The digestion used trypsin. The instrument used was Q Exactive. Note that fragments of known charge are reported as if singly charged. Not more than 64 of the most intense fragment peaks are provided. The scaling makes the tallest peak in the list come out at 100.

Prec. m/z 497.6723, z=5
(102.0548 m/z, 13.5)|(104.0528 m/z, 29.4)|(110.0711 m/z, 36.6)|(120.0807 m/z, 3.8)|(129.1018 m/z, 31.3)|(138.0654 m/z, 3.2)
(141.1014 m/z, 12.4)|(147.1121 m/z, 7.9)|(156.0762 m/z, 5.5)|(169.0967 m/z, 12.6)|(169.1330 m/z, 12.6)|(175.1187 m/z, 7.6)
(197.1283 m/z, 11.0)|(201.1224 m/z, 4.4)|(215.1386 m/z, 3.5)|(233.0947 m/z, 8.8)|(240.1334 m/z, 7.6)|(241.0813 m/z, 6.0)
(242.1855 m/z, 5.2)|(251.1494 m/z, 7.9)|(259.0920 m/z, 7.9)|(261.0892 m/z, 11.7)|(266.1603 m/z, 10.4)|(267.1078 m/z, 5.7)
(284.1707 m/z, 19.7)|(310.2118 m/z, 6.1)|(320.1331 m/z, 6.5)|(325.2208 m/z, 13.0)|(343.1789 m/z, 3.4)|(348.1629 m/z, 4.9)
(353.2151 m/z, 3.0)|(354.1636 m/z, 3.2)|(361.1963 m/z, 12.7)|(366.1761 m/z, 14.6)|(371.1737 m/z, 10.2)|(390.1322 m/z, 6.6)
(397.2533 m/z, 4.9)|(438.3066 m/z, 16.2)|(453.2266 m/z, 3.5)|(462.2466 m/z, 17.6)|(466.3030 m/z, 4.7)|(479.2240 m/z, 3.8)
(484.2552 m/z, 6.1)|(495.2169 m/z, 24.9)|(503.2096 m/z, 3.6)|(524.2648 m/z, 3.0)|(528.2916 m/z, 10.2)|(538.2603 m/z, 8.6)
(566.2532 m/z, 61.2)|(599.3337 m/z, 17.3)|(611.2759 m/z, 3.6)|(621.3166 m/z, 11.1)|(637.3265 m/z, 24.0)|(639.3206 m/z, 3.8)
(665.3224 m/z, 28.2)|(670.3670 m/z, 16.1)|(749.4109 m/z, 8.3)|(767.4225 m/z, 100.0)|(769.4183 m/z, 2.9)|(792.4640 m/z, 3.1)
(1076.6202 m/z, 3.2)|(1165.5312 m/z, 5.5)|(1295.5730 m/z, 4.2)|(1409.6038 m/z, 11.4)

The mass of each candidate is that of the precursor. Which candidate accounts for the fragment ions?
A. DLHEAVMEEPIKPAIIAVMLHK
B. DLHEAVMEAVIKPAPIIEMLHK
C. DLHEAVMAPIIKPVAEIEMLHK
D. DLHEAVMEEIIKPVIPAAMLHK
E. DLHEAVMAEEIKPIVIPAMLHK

Choice D (DLHEAVMEEIIKPVIPAAMLHK).

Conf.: 99%
Annotated peaks: 102.05 -> immonium E, 104.05 -> immonium M, 110.07 -> immonium H, 129.10 -> y1-H2O, 141.10 -> int(PA-CO), 147.11 -> y1, 169.10 -> int(PA), 169.13 -> int(PV-CO), 197.13 -> int(PV), 201.12 -> a2, 233.09 -> int(ME-CO), 240.13 -> int(PAA), 241.08 -> int(EE-H2O), 242.19 -> int(IK), 251.15 -> int(LH), 259.09 -> int(EE), 261.09 -> int(ME), 266.16 -> y2-H2O, 267.11 -> int(HE), 284.17 -> y2, 310.21 -> int(PVI), 325.22 -> int(KPV), 348.16 -> b3-H2O, 353.22 -> int(IPAA), 366.18 -> b3, 371.17 -> int(PAAM), 390.13 -> int(MEE), 397.25 -> y3, 438.31 -> int(IKPV), 453.23 -> int(AMLH), 484.26 -> int(PAAML), 495.22 -> b4, 528.29 -> y4, 538.26 -> a5, 566.25 -> b5, 599.33 -> y5, 621.32 -> int(PAAMLH), 637.33 -> a6, 665.32 -> b6, 670.37 -> y6, 767.42 -> y7, 1076.62 -> y10